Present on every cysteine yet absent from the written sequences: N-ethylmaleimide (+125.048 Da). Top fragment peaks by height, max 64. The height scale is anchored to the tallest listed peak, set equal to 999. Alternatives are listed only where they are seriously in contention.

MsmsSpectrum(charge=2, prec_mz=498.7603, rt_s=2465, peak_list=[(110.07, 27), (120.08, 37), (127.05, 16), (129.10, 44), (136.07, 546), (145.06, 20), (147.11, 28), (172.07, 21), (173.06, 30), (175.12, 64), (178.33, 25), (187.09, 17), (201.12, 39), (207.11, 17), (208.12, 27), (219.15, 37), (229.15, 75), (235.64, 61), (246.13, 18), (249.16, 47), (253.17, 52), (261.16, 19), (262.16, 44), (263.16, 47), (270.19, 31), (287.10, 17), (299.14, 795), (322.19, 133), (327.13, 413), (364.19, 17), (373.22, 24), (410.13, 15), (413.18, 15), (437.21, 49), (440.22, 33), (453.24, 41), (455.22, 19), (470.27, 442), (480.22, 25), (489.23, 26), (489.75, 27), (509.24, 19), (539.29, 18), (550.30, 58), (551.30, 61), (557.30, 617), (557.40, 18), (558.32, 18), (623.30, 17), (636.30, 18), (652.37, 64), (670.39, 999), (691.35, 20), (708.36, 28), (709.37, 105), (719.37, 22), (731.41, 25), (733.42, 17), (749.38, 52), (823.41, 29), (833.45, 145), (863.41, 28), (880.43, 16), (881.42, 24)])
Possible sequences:
#1 YYLSPPTR 99%
Precursor error: -1.6 ppm | Share of listed intensity explained: 72% | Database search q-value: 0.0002 | Precursor neutral mass: 995.506 Da | Residues whose order the peaks leave open: P6-T7
Fragment matches:
y1 +R	175.12
y3 +PT	373.22
y4 +P	470.27
y4²⁺	235.64
y5 +S	557.30
y6 +L	670.39
y7 +Y	833.45
b2 +YY	327.13
b3 +L	440.22
y4-NH3	453.24
y5-H2O	539.29
b4-H2O	509.24
a2	299.14
int(LS)	201.12
int(YLS)	364.19
imm Y	136.07

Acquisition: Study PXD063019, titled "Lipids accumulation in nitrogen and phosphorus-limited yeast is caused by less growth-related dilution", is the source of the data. The study covers Yarrowia lipolytica and Rhodotorula toruloides. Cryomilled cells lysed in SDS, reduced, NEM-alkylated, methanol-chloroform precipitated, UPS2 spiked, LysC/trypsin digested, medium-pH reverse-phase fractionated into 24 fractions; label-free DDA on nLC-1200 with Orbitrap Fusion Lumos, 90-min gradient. Recorded for this sample: strain: IFO0880; material: cells; method: label-free data-dependent acquisition, Orbitrap Fusion Lumos. The peptides come from proteins digested with trypsin. Fragmented using HCD.